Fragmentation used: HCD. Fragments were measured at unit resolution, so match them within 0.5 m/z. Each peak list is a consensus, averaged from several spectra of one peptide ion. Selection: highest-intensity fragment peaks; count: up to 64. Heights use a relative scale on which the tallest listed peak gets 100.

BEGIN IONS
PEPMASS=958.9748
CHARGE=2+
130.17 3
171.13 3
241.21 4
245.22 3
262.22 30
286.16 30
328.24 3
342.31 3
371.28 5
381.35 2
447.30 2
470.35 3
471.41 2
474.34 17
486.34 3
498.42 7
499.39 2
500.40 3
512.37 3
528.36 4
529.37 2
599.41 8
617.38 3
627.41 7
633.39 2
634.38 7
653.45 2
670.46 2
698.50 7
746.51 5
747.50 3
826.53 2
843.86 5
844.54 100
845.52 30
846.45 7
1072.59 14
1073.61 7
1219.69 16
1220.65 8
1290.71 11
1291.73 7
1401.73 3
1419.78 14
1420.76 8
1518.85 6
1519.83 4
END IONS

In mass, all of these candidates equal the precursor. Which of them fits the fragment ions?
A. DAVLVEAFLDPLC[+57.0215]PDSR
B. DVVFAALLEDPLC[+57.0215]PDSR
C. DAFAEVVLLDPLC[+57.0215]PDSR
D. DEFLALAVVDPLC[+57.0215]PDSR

Option A: DAVLVEAFLDPLC[+57.0215]PDSR. Counting the matched b and y ions gives 14 for A, 6 for B, 9 for C and 8 for D.

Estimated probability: 99%
Annotated peaks: y_7 (844.54); y_2 (262.22); b_3 (286.16); y_4 (474.34); y_10 (1219.69); y_12 (1419.78); y_9 (1072.59); y_11 (1290.71); y_12 M+1 (1420.76); y_10 M+1 (1220.65); a_6 (599.41); y_5 (634.38); b_5 (498.42); y_11 M+1 (1291.73); b_7 (698.50); b_6 (627.41); y_13 (1518.85); a_4 (371.28); y_13 M+1 (1519.83); y_6 (747.50); y_5-NH3 (617.38); a_5 (470.35); y_12-H2O (1401.73); y_2-NH3 (245.22); y_7-H2O (826.53); b_5 M+1 (499.39); a_7 (670.46); b_4-H2O (381.35)